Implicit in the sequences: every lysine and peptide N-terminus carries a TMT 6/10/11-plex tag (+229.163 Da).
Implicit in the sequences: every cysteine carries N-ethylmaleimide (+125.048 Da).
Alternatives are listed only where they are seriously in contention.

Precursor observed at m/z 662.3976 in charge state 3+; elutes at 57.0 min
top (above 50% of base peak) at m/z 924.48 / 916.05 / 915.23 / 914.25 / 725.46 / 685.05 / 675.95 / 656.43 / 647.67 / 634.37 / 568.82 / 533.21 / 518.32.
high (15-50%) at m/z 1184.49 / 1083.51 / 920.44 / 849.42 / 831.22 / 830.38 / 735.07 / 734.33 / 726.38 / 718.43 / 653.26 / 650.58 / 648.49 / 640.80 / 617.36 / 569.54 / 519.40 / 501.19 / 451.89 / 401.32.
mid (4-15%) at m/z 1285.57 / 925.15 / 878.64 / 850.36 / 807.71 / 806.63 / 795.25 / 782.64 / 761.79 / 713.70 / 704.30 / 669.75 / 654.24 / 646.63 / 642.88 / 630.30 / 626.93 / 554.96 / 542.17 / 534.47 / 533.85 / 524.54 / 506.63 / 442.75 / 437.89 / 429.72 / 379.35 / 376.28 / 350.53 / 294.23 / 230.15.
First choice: KLTTYAMTVPFVR
Estimated confidence: 99%
Formula: C87[13C]8H155N19[15N]2O22S; Calculated monoisotopic mass: 1984.1585 Da; Error: +6.3 ppm; Explained intensity: 50%; Bond coverage: 9 of 12; Source protein: Trifunctional enzyme subunit alpha, mitochondrial (Hadha, Q8BMS1); Neutral mass: 1984.171 Da; Specificity: one end was not made by the enzyme; Order not shown by the fragments: P10-R13
Peak identities: b1^2 (294.23) | b3^2 (401.32) | b4^2 or y8-H2O^2 (451.89) | y4-NH3 (501.19) | y4 (518.32) | b5^2 or y9-H2O^2 (533.21) | y9^2 (542.17) | b6^2 (568.82) | y5 (617.36) | b7^2 (634.37) | parent-H2O^3 (656.43) | b8-H2O^2 (675.95) | b8^2 (685.05) | y6 (718.43) | b9-H2O^2 (725.46) | b9^2 (734.33) | y7 (849.42) | y7 M+1 (850.36) | y8 (920.44) | y9 (1083.51) | y10 (1184.49) | y11 (1285.57)

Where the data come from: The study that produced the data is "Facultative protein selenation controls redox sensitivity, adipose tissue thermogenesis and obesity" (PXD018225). Taxonomy: Mus musculus. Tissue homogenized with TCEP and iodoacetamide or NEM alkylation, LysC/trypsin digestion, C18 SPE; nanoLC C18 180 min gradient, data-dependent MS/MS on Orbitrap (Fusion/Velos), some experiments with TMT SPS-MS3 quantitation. Enzymatic digestion was performed using trypsin. Instrument = LTQ Orbitrap Velos; fragmentation = CID. Low-resolution MS/MS; allow 0.5 m/z on fragment masses.